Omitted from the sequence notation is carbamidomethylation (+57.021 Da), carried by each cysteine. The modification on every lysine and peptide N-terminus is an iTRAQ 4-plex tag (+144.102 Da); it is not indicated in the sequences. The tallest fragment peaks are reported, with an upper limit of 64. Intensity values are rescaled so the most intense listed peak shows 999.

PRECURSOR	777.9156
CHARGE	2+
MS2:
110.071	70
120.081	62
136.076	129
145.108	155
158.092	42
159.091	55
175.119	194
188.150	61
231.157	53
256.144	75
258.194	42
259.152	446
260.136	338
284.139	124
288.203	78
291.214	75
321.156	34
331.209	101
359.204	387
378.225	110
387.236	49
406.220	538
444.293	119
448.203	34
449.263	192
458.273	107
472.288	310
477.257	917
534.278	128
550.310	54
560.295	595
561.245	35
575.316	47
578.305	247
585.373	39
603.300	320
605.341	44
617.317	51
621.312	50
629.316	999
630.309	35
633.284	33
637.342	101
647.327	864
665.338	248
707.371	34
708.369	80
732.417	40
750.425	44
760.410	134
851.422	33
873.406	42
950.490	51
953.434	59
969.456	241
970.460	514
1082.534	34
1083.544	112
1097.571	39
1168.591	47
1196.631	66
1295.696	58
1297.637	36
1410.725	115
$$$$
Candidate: LEAFVFEGTELR
Probability: 90%
Modified residues: only the fixed ones; Formula: C69[13C]3H111N16[15N]O21; Monoisotopic mass: 1553.8211 Da; Matched intensity: 10%; Protein match: Dynein axonemal heavy chain 12 (Dnah12, Q3V0Q1); Measured neutral mass: 1553.817 Da; Residues the ladder does not order: F6-E7, G8-E10
What each peak is: 120.081 [imm(F)], 145.108 [intact tag], 158.092 [y1-17], 175.119 [y1], 258.194 [b1], 288.203 [y2], 387.236 [b2], 458.273 [b3], 575.316 [y5], 605.341 [b4], 851.422 [y7], 950.490 [y8], 1097.571 [y9], 1168.591 [y10], 1297.637 [y11]

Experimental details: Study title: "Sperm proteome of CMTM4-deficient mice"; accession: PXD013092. The specimen is from Mus musculus. Sample details: material: sperm; itraq mix: Cmtm4 knockout and wild type. Proteins were cut into peptides with trypsin. The data come from Q Exactive.